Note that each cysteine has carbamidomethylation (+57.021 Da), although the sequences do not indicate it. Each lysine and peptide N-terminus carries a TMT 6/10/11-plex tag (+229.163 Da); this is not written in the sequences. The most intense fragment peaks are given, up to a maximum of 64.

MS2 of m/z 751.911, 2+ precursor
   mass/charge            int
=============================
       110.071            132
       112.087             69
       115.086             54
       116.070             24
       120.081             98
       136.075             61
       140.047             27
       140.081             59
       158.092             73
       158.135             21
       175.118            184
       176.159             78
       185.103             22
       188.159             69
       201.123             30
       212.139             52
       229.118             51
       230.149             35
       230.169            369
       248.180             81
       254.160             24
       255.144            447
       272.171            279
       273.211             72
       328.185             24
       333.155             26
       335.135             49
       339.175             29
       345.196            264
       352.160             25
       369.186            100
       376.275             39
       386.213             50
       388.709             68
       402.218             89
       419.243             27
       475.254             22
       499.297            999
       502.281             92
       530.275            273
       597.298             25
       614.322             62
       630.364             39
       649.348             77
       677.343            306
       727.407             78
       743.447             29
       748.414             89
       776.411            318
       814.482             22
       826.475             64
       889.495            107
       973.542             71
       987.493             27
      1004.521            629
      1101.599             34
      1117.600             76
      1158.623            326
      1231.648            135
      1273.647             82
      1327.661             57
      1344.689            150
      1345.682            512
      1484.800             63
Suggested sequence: DGQFVIDLNPR (secure, 99%)
Modifications: only the fixed ones
Chemical formula: C64[13C]4H108N17[15N]O20
Calculated monoisotopic mass: 1501.8092 Da
Backbone bonds with an ion: 10 of 10
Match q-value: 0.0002
Source protein: ATP-grasp domain-containing protein (NEMVEDRAFT_v1g237361, A7SLX8)
Taxon: Nematostella vectensis
Residues whose order the peaks leave open: none
Fragment matches: 175.118 y1 +R, 272.171 y2 +P, 386.213 y3 +N, 499.297 y4 +L, 614.322 y5 +D, 727.407 y6 +I, 826.475 y7 +V, 973.542 y8 +F, 1101.599 y9 +Q, 1158.623 y10 +G, 345.196 b1 +D, 402.218 b2 +G, 530.275 b3 +Q, 677.343 b4 +F, 776.411 b5 +V, 889.495 b6 +I, 1004.521 b7 +D, 1117.600 b8 +L, 1231.648 b9 +N, 158.092 y1-NH3, 254.160 y2-H2O, 255.144 y2-NH3, 369.186 y3-NH3, 597.298 y5-NH3, 987.493 b7-NH3, 502.281 a3, 649.348 a4, 748.414 a5, 201.123 int. ID-CO, 229.118 int. ID, 328.185 int. VID, 333.155 int. GQF, 475.254 int. FVID, 112.087 imm(R-NH3), 120.081 imm(F), 230.169 tag ion

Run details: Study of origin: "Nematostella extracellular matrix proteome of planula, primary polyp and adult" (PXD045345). This sample is of Nematostella vectensis origin. Conditions of this sample: material: decellularized mesoglea (extracellular matrix). Protease for the digest: trypsin. Run on Q Exactive.